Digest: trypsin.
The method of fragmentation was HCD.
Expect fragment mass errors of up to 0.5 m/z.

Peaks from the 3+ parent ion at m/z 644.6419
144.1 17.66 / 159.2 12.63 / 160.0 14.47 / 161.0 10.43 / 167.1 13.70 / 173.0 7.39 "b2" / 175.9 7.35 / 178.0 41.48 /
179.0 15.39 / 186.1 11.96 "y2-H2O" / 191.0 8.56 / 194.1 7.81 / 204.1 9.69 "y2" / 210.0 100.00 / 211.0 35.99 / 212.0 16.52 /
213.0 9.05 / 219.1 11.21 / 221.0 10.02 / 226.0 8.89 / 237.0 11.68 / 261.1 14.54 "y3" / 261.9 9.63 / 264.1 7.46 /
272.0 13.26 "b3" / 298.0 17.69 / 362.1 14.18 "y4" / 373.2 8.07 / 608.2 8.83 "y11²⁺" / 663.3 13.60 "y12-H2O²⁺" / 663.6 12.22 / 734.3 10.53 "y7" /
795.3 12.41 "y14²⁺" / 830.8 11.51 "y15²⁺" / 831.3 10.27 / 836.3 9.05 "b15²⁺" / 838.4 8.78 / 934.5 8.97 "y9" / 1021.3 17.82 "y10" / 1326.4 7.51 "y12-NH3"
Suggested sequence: GDVAFVQH[Carbamidomethyl]STVEENTGGK
Probability correct: 0.90
Modifications: carbamidomethylation on H8
Chemical formula: C81H126N24O31
Calculated monoisotopic mass: 1930.9021 Da